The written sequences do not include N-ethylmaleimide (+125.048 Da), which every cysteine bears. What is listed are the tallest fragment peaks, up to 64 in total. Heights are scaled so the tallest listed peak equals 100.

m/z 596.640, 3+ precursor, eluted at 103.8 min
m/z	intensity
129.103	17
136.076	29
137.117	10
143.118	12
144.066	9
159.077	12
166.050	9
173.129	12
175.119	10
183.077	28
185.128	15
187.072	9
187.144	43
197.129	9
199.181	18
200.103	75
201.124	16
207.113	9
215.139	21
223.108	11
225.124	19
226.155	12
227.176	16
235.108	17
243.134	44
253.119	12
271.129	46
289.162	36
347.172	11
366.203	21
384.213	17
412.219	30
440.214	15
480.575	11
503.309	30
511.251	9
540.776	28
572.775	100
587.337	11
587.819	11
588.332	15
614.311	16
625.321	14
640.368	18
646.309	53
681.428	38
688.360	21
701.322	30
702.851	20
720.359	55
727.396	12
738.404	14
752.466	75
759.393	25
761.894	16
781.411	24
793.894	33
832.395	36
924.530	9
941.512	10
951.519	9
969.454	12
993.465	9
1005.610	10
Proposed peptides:
1. [Acetyl]-EVLLFPAM[Oxidation]KPEDANR (confidence 75%)
Precursor neutral mass: 1786.898 Da
Fragment assignments:
- y10²⁺, 572.775
- y11²⁺, 646.309
- b2, 271.129
- a2, 243.134
- y2, 289.162
- y6, 701.322
- y10-CH4SO²⁺, 540.776
- y13²⁺, 759.393
- b3-H2O, 366.203
- y12²⁺, 702.851
- b3, 384.213
- y11-CH4SO²⁺, 614.311
- b2-H2O, 253.119
- y13-CH4SO²⁺, 727.396
- y1, 175.119
- a1, 144.066

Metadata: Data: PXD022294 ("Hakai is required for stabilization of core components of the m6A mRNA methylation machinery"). Origin (species): Drosophila melanogaster. S2R+ cells depleted by dsRNA over 6 days, MG132 for 6 h before RIPA lysis; SILAC heavy/light lysates mixed 1:1, in-gel trypsin digestion, C18 StageTips; LC-MS/MS on Q Exactive Plus, MaxQuant quantification. Digestion protease: trypsin. Spectra from Q Exactive Plus, fragmentation method HCD.